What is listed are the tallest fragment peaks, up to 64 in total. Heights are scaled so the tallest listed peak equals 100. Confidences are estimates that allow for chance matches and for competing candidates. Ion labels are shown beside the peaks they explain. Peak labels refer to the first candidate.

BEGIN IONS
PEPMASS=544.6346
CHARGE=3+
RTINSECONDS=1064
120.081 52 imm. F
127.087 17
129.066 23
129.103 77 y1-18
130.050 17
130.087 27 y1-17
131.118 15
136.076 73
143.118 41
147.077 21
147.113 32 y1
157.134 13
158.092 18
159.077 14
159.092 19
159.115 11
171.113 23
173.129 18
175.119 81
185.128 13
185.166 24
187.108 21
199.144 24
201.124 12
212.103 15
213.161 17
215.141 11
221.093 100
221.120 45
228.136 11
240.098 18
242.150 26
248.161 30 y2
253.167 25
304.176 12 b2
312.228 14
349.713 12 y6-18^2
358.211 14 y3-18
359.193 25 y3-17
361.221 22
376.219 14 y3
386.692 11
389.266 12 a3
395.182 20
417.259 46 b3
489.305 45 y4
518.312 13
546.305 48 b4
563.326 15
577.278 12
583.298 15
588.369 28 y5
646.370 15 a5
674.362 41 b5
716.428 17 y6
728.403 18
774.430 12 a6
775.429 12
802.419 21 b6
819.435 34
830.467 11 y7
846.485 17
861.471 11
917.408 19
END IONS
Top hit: RFLEQQNQVLQTK
Confidence: secure
Next best: none close
Modified residues: none; Monoisotopic mass: 1630.8791 Da; Precursor mass error: +1.8 ppm; Bond coverage: 11 of 12; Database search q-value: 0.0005; Observed mass: 1630.882 Da

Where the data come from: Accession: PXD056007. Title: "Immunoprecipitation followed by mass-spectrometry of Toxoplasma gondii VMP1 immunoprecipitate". Taxonomy: Toxoplasma gondii RH. Experimental condition: strain: RH TIR1; material: tachyzoites grown in human foreskin fibroblasts; genotype: VMP1 auxin-inducible degron, HA-tagged; treatment: no auxin (IAA); time: 48 h post-infection; extract: anti-HA immunoprecipitate. Peptides were generated by digestion with trypsin. These are HCD spectra acquired on Q Exactive HF.